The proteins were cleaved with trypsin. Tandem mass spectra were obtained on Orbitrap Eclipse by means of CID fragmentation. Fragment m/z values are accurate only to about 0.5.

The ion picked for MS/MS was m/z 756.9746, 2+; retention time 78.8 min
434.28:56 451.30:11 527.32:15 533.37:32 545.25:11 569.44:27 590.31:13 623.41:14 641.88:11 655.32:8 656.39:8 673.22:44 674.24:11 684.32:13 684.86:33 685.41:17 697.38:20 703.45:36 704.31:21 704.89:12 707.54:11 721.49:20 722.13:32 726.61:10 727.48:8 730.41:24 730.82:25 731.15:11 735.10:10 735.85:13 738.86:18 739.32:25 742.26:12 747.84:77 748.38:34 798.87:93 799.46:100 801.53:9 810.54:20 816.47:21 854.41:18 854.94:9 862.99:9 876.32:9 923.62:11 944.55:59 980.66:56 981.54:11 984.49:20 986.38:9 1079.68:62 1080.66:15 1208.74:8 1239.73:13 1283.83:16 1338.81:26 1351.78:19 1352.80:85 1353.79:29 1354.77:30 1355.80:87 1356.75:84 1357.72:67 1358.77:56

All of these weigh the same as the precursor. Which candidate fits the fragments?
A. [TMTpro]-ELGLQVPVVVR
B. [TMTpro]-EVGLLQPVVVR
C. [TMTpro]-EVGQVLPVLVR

B, [TMTpro]-EVGLLQPVVVR.

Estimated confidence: confident, 99%
Fragment annotation:
m/z 434.28: b1
m/z 533.37: b2
m/z 569.44: y5
m/z 590.31: b3
m/z 685.41: b4-H2O
m/z 697.38: y6
m/z 703.45: b4
m/z 704.31: b4 M+1
m/z 747.84: p-H2O 2+
m/z 810.54: y7
m/z 816.47: b5
m/z 923.62: y8
m/z 944.55: b6
m/z 980.66: y9
m/z 981.54: y9 M+1
m/z 1079.68: y10
m/z 1080.66: y10 M+1
m/z 1239.73: b9
m/z 1338.81: b10